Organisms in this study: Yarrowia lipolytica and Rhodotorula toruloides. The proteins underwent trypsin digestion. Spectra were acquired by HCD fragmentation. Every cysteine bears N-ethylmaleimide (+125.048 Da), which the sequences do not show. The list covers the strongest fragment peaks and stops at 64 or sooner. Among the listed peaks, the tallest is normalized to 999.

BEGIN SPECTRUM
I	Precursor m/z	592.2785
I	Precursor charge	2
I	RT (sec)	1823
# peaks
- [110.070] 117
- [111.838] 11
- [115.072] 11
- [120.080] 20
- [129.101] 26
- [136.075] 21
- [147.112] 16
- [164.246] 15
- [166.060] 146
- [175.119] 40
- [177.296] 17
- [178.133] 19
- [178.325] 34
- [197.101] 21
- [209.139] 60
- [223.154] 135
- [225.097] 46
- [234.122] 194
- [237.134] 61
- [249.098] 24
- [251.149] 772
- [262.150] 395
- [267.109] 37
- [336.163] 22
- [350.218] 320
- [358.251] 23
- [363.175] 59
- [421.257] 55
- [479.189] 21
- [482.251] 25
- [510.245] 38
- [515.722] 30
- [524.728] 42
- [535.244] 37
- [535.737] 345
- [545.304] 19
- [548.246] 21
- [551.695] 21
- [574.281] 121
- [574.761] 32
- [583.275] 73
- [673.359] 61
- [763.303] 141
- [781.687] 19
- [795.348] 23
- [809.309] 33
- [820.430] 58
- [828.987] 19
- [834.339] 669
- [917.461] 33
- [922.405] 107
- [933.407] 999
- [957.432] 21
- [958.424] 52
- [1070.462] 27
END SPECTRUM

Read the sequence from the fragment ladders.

Precursor at m/z 592.2785 and 2+, hence neutral mass 1182.542 Da.

y ladder (C-terminus first), start = water + proton (19.018):
y1 175.119: +156.101 = R
y2 262.150: +87.031 = S
y ion 535.244: +273.094 = possibly S + W (order not shown)
y ion 763.303: +228.059 = C(+125.05)
y ion 834.339: +71.036 = A
y ion 933.407: +99.068 = V
y ion 1070.462: +137.055 = H
Last y ion to MH+: 113.09 = L/I

From the N-terminus, the b series, with one proton (1.007) as its origin:
b2 251.149: +250.142 = possibly H + L/I (order not shown)
b3 350.218: +99.069 = V
b4 421.257: +71.039 = A
b ion 922.405: +501.148 = an unassigned stretch
Mass difference, last b ion to MH+ minus H2O: 243.13 = possibly D + K, or R + S (order not shown)

Partial sequence: LHVAC[273.094]SR. L is written for L/I.

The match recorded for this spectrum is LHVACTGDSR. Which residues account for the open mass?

273.094: TGD, 273.096 by calculation
Whole peptide: calculated 1182.545 Da, measured 1182.542.

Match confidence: high
Labelled peaks:
imm H: 110.070
y1: 175.119
internal-HV-28: 209.139
a2: 223.154
internal-HV: 237.134
b2: 251.149
y2: 262.150
b3: 350.218
b4: 421.257
y5: 535.244
y9(2+): 535.737
precursor-18(2+): 583.275
y6: 763.303
y7: 834.339
b8: 922.405
y8: 933.407
y9: 1070.462